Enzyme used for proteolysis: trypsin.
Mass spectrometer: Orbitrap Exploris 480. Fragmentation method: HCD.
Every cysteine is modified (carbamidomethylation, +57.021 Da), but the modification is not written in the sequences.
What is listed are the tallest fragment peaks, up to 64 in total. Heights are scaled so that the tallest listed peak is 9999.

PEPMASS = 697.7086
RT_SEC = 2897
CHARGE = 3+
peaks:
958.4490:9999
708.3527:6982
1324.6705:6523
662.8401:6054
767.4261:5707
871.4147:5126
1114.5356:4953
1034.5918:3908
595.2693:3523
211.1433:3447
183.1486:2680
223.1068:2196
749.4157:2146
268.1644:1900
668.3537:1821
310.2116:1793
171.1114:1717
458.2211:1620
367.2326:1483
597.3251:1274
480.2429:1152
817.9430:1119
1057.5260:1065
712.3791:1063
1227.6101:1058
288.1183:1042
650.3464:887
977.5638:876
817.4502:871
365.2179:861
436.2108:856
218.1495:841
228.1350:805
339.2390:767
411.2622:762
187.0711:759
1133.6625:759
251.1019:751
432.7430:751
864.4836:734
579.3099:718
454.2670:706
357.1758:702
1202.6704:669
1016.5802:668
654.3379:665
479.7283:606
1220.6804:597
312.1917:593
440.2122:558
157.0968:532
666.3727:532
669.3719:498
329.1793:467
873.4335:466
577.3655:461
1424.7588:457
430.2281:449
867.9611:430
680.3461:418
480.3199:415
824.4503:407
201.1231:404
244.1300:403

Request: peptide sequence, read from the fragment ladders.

Charge 3+ and m/z 697.7086 put the neutral mass of the precursor at 2090.104 Da.

y ladder (C-terminus first), start = water + proton (19.018):
y2 218.1495: +199.1317 = a gap, perhaps A + K
y3 365.2179: +147.0684 = F
y4 480.2429: +115.0250 = D
y5 595.2693: +115.0264 = D
y6 708.3527: +113.0834 = L/I
y7 871.4147: +163.0620 = Y
y8 958.4490: +87.0343 = S
y9 1057.5260: +99.0770 = V
y10 1114.5356: +57.0096 = G
y11 1227.6101: +113.0745 = L/I
y12 1324.6705: +97.0604 = P
Remaining mass between the last y ion and MH+: 766.44 = a gap, not read here

Stepping through the b ions from the N-terminus, beginning from a proton (1.007):
b2 171.1114: +170.1041 = a gap, perhaps A + V, or G + L/I
b3 228.1350: +57.0236 = G
b4 357.1758: +129.0408 = E
b5 458.2211: +101.0453 = T
b7 668.3537: +210.1326 = a gap, perhaps L/I + P
b8 767.4261: +99.0724 = V
b9 864.4836: +97.0575 = P
b10 977.5638: +113.0802 = L/I
b11 1034.5918: +57.0280 = G
b12 1133.6625: +99.0707 = V
b13 1220.6804: +87.0179 = S

What the steps support is <gap 170.1041>GET<gap 210.1326>VPLGVSYLDDF<gap 199.1317>; they leave the rest open. Mass does not tell L from I, so L stands for either.

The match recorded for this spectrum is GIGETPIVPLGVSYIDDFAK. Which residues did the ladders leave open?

170.1041: GI, 170.106 by calculation
210.1326: PI, 210.137 by calculation
199.1317: AK, 199.132 by calculation
Whole peptide: calculated 2090.094 Da, measured 2090.104.

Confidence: 0.99
Fragment matches:
157.0968 internal GV
171.1114 b2+
183.1486 internal PI-CO
187.0711 internal GE
201.1231 y2-NH3+
211.1433 internal PI
218.1495 y2+
223.1068 internal SY-CO
228.1350 b3+
244.1300 internal GVS
251.1019 internal SY
268.1644 internal PLG
288.1183 internal GET
310.2116 internal PIV
312.1917 internal TPI
329.1793 a4+
357.1758 b4+
365.2179 y3+
367.2326 internal VPLG
430.2281 a5+
436.2108 y7++
440.2122 b5-H2O+
454.2670 internal PLGVS
458.2211 b5+
479.7283 y8++
480.2429 y4+
577.3655 internal PIVPLG
595.2693 y5+
650.3464 b7-H2O+
662.8401 y12++
668.3537 b7+
708.3527 y6+
712.3791 y13++
749.4157 b8-H2O+
767.4261 b8+
817.4502 y15++
864.4836 b9+
867.9611 y16++
871.4147 y7+
958.4490 y8+
977.5638 b10+
1016.5802 b11-H2O+
1034.5918 b11+
1057.5260 y9+
1114.5356 y10+
1133.6625 b12+
1202.6704 b13-H2O+
1220.6804 b13+
1227.6101 y11+
1324.6705 y12+